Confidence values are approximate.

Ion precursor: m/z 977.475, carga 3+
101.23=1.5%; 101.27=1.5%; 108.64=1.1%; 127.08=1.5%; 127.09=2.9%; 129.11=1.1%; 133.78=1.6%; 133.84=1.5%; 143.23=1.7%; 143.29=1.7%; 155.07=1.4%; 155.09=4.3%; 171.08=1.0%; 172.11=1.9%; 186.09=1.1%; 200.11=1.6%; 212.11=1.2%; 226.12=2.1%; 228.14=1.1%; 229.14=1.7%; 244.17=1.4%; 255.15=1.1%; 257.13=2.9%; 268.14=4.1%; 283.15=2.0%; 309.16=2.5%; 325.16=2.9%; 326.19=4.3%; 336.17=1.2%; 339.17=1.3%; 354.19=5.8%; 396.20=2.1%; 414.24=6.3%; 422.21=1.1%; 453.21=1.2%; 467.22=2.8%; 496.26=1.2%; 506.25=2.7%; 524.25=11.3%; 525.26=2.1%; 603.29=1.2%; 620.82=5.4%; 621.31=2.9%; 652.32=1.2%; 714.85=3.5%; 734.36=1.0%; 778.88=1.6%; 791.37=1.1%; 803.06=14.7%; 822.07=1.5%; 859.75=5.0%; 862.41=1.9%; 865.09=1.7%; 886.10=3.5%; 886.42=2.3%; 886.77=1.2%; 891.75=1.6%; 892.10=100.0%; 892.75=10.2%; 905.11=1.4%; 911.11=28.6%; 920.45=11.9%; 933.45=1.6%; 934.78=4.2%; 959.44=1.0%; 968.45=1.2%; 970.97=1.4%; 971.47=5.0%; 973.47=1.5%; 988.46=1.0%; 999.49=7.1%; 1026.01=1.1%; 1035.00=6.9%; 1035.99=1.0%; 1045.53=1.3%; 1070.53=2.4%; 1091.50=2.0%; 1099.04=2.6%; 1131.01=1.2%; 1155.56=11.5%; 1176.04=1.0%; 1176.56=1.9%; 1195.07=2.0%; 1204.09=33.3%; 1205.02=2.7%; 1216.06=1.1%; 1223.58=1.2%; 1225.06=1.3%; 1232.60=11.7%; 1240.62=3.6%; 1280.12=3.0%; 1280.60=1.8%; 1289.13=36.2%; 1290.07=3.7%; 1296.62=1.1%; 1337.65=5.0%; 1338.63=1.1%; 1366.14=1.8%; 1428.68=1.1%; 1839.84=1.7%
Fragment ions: 244.17 y2 +PK; 414.24 y4 +P(ox)G; 1240.62 y13; 620.82 y13(2+); 1428.68 y15 +GM; 714.85 y15(2+); 778.88 y16(2+) +Q; 920.45 y19(2+) +P(ox)GL; 970.97 y20(2+) +T; 999.49 y21(2+) +G; 1035.00 y22(2+) +A; 1070.53 y23(2+) +A; 1099.04 y24(2+) +G; 1155.56 y25(2+) +P(ox); 1204.09 y26(2+) +P; 1232.60 y27(2+) +G; 1289.13 y28(2+) +P(ox); 1337.65 y29(2+) +P; 1366.14 y30(2+) +G; 911.11 y30(3+); 467.22 b6; 524.25 b7 +G; 621.31 b8 +P; 734.36 b9 +P(ox); 791.37 b10 +G; 862.41 b11 +A; 933.45 b12 +A; 1091.50 b14 +GT; 1223.58 y13-NH3; 1026.01 y22-H2O(2+); 1195.07 y26-H2O(2+); 1280.12 y28-H2O(2+); 1280.60 y28-NH3(2+); 506.25 b7-H2O; 603.29 b8-H2O; 971.47 precursor-H2O(3+)
Top candidate: GAAGPP(ox)GPP(ox)GAAGTP(ox)GLQGMP(ox)GERGGLGSP(ox)GPK (0.70)

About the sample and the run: Species of origin: Homo sapiens. Sample conditions: material: brain; extract: sarkosyl-insoluble fraction; method: label-free LC-MS/MS, Q Exactive Plus. The peptides result from digestion with trypsin. Fragmented by HCD.